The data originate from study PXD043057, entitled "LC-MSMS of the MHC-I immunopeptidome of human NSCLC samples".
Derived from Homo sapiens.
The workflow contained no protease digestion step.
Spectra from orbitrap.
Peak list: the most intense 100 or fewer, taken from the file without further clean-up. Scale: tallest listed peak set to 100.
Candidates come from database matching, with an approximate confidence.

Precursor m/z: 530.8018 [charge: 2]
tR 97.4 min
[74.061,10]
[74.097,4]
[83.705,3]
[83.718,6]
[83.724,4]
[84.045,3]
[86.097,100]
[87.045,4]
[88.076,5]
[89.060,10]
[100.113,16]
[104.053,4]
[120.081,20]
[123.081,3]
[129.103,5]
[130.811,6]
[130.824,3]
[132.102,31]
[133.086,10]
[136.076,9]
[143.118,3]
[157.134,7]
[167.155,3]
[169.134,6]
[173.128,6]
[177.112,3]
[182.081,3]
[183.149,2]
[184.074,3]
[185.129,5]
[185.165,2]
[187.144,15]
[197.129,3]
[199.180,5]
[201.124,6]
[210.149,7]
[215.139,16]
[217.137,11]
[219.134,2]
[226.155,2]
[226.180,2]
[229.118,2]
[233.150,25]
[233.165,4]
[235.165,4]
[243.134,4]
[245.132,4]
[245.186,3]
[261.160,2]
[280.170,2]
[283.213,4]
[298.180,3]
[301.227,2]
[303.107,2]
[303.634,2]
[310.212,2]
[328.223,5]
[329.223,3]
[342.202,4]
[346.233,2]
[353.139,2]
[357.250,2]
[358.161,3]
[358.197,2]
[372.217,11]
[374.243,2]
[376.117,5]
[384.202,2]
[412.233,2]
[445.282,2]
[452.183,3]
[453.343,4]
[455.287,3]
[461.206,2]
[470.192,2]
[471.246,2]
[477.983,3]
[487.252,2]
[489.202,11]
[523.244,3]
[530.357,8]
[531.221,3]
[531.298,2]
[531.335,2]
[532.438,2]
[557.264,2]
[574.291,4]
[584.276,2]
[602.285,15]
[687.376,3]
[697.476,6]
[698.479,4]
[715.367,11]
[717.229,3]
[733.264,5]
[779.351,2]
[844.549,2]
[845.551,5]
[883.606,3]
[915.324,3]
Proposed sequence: IMEDIILTL, 80%; DLIEMLLIT, 15%
More than one peptide fits the precursor and some of the fragments.
Neutral mass: 1059.589 Da
Peaks accounted for (best match): T immonium at 74.061, E-H2O immonium at 84.045, L/I immonium at 86.097, M immonium at 104.053, y1 at 132.102, internal-DI-CO at 201.124, y2-H2O at 215.139, a2 at 217.137, internal-DI at 229.118, y2 at 233.150, b2 at 245.132, y3-H2O at 328.223, y3-H2O M+1 at 329.223, internal-DII at 342.202, y3 at 346.233, internal-EDI at 358.161, internal-MED at 376.117, internal-DIIL at 455.287, a4 at 461.206, internal-EDII at 471.246, b4 at 489.202, a5 at 574.291, b5-H2O at 584.276, b5 at 602.285, a6 at 687.376, b6 at 715.367